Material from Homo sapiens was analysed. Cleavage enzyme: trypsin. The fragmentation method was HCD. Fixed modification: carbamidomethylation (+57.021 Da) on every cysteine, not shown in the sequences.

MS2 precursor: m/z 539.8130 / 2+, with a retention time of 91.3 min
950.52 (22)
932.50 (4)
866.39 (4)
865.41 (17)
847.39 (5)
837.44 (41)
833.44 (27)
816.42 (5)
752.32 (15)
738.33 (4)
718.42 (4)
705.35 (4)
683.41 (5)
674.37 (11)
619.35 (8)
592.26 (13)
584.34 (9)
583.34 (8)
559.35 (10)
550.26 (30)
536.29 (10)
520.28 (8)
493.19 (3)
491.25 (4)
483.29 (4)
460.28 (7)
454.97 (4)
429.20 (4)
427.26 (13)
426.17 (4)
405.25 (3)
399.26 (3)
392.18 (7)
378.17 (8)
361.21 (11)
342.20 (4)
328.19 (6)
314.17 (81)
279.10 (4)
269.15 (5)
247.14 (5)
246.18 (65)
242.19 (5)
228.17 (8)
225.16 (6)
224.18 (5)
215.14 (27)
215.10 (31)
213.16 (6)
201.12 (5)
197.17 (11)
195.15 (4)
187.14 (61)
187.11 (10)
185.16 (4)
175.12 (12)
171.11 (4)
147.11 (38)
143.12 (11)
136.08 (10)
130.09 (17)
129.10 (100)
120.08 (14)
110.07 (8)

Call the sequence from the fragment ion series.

The 2+ precursor ion, m/z 539.8130, has neutral mass 1077.611 Da.

y-ion ladder, read starting at the C-terminus, from H2O plus a proton (19.018):
y1 147.11: +128.09 = K
y2 246.18: +99.07 = V
y3 361.21: +115.03 = D
y4 460.28: +99.07 = V
y5 559.35: +99.07 = V
y6 674.37: +115.02 = D
y7 837.44: +163.07 = Y
y8 950.52: +113.08 = L/I
Difference between MH+ and the last y ion: 128.10 = K

b ions in order from the N-terminus, measured from a proton (1.007):
b2 242.19: +241.18 = a mass that would fit K + L/I
b3 405.25: +163.06 = Y
b4 520.28: +115.03 = D
b5 619.35: +99.07 = V
b6 718.42: +99.07 = V
b7 833.44: +115.02 = D
What is left from the last b ion to MH+ less water: 227.17 = a mass that would fit K + V

The matched peptide is KLYDVVDVK, calculated mass 1077.607 Da. The ladders do not distinguish L from I.

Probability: 0.99
Annotated peaks:
* 129.10 = y1-18
* 130.09 = y1-17
* 136.08 = imm Y
* 147.11 = y1
* 224.18 = b2-18
* 225.16 = b2-17
* 228.17 = y2-18
* 242.19 = b2
* 246.18 = y2
* 314.17 = int(DVV)
* 361.21 = y3
* 378.17 = int(YDV)
* 392.18 = int(LYD)
* 405.25 = b3
* 429.20 = int(DVVD)
* 460.28 = y4
* 491.25 = int(LYDV)
* 520.28 = b4
* 559.35 = y5
* 619.35 = b5
* 674.37 = y6
* 718.42 = b6
* 816.42 = b7-17
* 833.44 = b7
* 837.44 = y7
* 950.52 = y8